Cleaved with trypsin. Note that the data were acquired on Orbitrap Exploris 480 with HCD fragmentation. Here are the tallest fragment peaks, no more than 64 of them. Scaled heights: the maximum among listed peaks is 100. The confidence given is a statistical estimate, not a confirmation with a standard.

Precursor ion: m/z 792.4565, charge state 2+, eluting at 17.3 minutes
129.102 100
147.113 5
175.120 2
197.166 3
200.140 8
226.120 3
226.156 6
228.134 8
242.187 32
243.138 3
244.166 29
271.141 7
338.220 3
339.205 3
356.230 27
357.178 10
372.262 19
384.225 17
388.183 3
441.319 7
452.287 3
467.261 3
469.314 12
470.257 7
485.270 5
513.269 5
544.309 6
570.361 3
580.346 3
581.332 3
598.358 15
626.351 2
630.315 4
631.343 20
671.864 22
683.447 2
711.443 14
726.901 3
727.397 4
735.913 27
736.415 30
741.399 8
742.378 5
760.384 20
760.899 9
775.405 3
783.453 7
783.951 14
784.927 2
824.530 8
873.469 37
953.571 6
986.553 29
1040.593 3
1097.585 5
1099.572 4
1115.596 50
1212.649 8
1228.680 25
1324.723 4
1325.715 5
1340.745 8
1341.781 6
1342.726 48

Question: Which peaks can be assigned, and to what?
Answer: y1-H2O at 129.102; y1 at 147.113; NI-CO internal at 200.140; y2-H2O at 226.156; NI internal at 228.134; b2 at 242.187; y2 at 244.166; b3-H2O at 338.220; b3-NH3 at 339.205; b3 at 356.230; NIE internal at 357.178; y3 at 372.262; SGDK internal at 388.183; a4 at 441.319; b4-NH3 at 452.287; b4 at 469.314; y4-NH3 at 470.257; y9-NH3++ at 485.270; y5 at 544.309; a5 at 570.361; b5-H2O at 580.346; b5-NH3 at 581.332; b5 at 598.358; y6 at 631.343; y12++ at 671.864; a6 at 683.447; b6 at 711.443; y13-H2O++ at 726.901; y13-NH3++ at 727.397; y13++ at 735.913; y13++ iso1 at 736.415; y7-H2O at 742.378; y7 at 760.384; parent-H2O++ at 783.453; b7 at 824.530; y8 at 873.469; b8 at 953.571; y9 at 986.553; b9 at 1040.593; y10-H2O at 1097.585; y10 at 1115.596; b11 at 1212.649; y11 at 1228.680; y12-H2O at 1324.723; y12-H2O iso1 at 1325.715; b12 at 1340.745; y12 at 1342.726

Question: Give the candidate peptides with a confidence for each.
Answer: IKNIEILESGDKPK, confident, 99%

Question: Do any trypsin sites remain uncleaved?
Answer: 1 missed: after K2.

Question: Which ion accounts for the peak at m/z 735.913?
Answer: m/z 735.913: y13++, the last 13 residues (KNIEILESGDKPK), charge 2+.